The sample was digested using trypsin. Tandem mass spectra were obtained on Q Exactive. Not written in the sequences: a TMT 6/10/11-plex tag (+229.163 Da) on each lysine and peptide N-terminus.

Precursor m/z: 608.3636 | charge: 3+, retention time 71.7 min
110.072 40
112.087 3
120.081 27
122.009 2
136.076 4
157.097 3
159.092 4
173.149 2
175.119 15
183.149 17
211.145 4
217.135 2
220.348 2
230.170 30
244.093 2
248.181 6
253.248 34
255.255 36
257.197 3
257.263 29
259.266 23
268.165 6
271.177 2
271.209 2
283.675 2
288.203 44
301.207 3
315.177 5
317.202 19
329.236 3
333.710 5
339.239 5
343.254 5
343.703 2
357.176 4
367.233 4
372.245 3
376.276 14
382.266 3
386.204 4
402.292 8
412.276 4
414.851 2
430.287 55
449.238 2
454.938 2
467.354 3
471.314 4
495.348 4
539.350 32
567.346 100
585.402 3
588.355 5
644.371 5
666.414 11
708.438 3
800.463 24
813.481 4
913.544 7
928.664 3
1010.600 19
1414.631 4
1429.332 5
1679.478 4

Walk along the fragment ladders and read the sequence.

With a charge of 3+, the precursor at m/z 608.3636 amounts to 1822.069 Da as a neutral molecule.

y ladder as read from the C-terminus, with water plus a proton (19.018) as the base:
y1 175.119: +156.101 = R
y2 288.203: +113.084 = L/I
y? 644.371: +356.168 = residues not identified by this step
y? 800.463: +156.092 = a gap (could be R, or G + V, in either order)
y? 913.544: +113.081 = L/I
y? 1010.600: +97.056 = P
Taking the last y ion from MH+ leaves 812.48 = residues not identified by this step

From the N-terminus, the b series, with one proton (1.007) as its origin:
b1 317.202: +316.195 = S with the terminal +229.16
b2 430.287: +113.085 = L/I
b3 567.346: +137.059 = H
b4 666.414: +99.068 = V
b5 813.481: +147.067 = F

These singly charged ions give only part of the sequence: SLHVFPL<156.092><356.168>LR. L stands for leucine or isoleucine, which have the same mass.

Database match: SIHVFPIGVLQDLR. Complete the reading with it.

- GV: calculated 156.090, observed 156.092
- LQD: calculated 356.170, observed 356.168
Calculated mass 1822.067 Da; observed 1822.069 Da.

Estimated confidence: near certain
Labelled peaks: 175.119 -> y1+, 288.203 -> y2+, 644.371 -> y5+, 800.463 -> y7+, 913.544 -> y8+, 1010.600 -> y9+, 317.202 -> b1+, 430.287 -> b2+, 567.346 -> b3+, 666.414 -> b4+, 333.710 -> b4++, 813.481 -> b5+, 271.177 -> y2-NH3+, 386.204 -> y3-NH3+, 412.276 -> b2-H2O+, 402.292 -> a2+, 539.350 -> a3+, 157.097 -> internal-GV, 183.149 -> internal-PI-CO, 211.145 -> internal-PI, 244.093 -> internal-QD, 268.165 -> internal-PIG, 357.176 -> internal-LQD, 367.233 -> internal-PIGV, 110.072 -> imm H, 112.087 -> imm R-NH3, 120.081 -> imm F, 230.170 -> intact tag